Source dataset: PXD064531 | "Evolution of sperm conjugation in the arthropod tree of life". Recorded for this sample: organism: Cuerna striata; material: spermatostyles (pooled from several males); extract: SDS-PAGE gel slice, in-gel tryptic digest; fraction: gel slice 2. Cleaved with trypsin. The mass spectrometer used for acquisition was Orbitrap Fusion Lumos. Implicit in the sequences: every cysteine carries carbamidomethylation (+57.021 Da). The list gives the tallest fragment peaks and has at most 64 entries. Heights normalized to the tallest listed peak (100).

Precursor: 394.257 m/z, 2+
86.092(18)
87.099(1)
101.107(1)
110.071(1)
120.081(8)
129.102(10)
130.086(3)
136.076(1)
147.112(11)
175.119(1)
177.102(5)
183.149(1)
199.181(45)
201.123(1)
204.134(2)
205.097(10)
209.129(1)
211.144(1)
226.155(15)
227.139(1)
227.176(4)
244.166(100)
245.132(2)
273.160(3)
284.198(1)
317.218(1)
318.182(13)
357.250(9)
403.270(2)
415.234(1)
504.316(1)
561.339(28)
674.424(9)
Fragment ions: Imm-K (101.107); Imm-F (120.081); y1-H2O (129.102); y1-NH3 (130.086); y1 (147.112); int(GF-CO) (177.102); int(LP-CO) (183.149); a2 (199.181); int(GF) (205.097); int(LP) (211.144); y2-H2O (226.155); y2-NH3 (227.139); b2 (227.176); y2 (244.166); b3 (284.198); int(IGF) (318.182); y3 (357.250); int(GFLP) (415.234); y4 (504.316); y5 (561.339); y6 (674.424)
First choice: LIGFLPK
Reliability: 0.99
Molecular formula: C40H66N8O8
Monoisotopic mass: 786.5004 Da
Intensity explained: 89%
Bonds covered: 6 of 6